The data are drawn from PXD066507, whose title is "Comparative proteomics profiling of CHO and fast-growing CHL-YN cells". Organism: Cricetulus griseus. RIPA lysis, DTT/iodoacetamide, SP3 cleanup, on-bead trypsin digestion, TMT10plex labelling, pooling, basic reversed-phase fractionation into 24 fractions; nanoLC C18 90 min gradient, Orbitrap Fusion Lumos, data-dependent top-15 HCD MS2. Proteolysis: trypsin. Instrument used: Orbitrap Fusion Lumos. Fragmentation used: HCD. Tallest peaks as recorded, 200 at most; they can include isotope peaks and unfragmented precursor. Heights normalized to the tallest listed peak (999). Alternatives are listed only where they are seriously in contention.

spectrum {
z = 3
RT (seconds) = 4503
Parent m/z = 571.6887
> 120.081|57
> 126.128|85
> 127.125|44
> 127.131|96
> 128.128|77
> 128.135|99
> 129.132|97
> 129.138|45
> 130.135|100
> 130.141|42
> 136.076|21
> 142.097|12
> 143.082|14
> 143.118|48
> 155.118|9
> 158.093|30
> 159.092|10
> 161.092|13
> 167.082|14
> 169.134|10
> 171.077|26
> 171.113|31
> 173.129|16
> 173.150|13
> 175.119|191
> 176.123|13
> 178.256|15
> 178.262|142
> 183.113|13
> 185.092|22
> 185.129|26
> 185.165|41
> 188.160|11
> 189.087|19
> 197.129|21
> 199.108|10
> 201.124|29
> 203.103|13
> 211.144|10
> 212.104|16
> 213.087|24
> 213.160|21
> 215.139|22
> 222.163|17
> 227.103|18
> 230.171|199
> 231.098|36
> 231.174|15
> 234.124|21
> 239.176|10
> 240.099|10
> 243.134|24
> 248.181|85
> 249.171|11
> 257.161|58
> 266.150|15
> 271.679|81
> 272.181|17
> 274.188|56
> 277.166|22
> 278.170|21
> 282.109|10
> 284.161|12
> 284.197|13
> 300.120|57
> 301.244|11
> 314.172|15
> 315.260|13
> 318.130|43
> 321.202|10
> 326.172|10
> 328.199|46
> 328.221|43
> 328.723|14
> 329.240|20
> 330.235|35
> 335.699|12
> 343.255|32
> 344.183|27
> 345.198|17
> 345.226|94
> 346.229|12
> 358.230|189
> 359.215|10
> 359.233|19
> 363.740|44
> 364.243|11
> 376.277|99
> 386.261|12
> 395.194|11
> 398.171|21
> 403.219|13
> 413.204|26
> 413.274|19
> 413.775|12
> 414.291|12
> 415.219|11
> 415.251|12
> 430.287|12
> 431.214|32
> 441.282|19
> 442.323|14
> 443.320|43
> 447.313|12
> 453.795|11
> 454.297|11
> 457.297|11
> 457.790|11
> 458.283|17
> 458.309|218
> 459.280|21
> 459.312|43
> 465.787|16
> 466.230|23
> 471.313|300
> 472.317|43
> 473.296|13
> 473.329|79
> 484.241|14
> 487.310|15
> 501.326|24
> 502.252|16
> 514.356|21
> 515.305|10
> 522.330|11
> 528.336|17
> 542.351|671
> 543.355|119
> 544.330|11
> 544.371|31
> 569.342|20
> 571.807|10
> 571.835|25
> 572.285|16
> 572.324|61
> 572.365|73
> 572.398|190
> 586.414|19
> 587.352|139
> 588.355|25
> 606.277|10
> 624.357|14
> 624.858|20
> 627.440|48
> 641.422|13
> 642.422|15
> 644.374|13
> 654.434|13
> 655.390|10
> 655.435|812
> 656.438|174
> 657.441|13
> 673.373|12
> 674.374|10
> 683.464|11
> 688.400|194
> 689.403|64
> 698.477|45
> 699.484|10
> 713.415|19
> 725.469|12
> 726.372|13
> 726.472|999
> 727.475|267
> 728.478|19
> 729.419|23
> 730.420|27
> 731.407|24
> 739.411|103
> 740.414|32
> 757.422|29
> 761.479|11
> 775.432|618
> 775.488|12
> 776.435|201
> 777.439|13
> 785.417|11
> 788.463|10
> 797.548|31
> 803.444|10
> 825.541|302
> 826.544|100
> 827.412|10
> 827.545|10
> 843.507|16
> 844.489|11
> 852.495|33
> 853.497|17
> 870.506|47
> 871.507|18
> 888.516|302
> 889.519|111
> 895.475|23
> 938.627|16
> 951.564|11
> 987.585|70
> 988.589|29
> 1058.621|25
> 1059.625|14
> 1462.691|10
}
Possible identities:
1. [TMT6plex]-QIALAVLSTELAVR, 99%
Modified residues: a TMT 6/10/11-plex tag on the N-terminus
Calculated monoisotopic mass: 1712.0399 Da
Share of listed intensity explained: 77%
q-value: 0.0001
Annotation:
* 726.472 = b5
* 655.435 = b4
* 542.351 = b3
* 775.432 = y7
* 825.541 = b6
* 888.516 = y8
* 471.313 = b2
* 727.475 = b5 iso1
* 458.309 = y4
* 776.435 = y7 iso1
* 230.171 = cleaved tag
* 688.400 = y6
* 175.119 = y1
* 358.230 = b1
* 656.438 = b4 iso1
* 587.352 = y5
* 543.355 = b3 iso1
* 889.519 = y8 iso1
* 130.135 = reporter
* 826.544 = b6 iso1
* 128.135 = reporter
* 129.132 = reporter
* 127.131 = reporter
* 345.226 = y3
* 126.128 = reporter
* 128.128 = reporter
* 987.585 = y9
* 689.403 = y6 iso1
* 257.161 = y2-NH3
* 300.120 = int STE-H2O
* 274.188 = y2
* 143.118 = int AV-CO
* 627.440 = a4
* 870.506 = y8-H2O
* 328.199 = y3-NH3
* 129.138 = reporter
* 698.477 = a5
* 127.125 = reporter
* 443.320 = a2
* 318.130 = int STE
* 472.317 = b2 iso1
* 459.312 = y4 iso1
* 130.141 = reporter
* 185.165 = int VL-CO
* 231.098 = int TE
* 330.235 = a1
* 431.214 = int LSTE
* 797.548 = a6
* 171.113 = int AV
* 158.093 = y1-NH3
* 201.124 = int LS
* 988.589 = y9 iso1
* 757.422 = y7-H2O
* 344.183 = int TEL
* 171.077 = int ST-H2O
* 185.129 = int IA
* 588.355 = y5 iso1
* 1058.621 = y10
* 213.087 = int TE-H2O
* 243.134 = int EL
* 215.139 = int EL-CO
* 213.160 = int VL
* 514.356 = a3
* 569.342 = y5-H2O
* 728.478 = b5 iso2
* 359.233 = b1 iso1
* 441.282 = y4-NH3
* 189.087 = int ST
* 871.507 = y8-H2O iso1
* 938.627 = b7
* 173.129 = int LS-CO
* 314.172 = int ELA
* 231.174 = cleaved tag iso1
* 1059.625 = y10 iso1
* 777.439 = y7 iso2
* 203.103 = int TE-CO
* 657.441 = b4 iso2
* 284.197 = int LAV
* 183.113 = int LS-H2O
* 176.123 = y1 iso1
* 161.092 = int ST-CO
* 335.699 = y6-H2O(2+)
* 346.229 = y3 iso1
* 415.219 = int TELA
* 699.484 = a5 iso1
* 326.172 = int TEL-H2O
* 827.545 = b6 iso2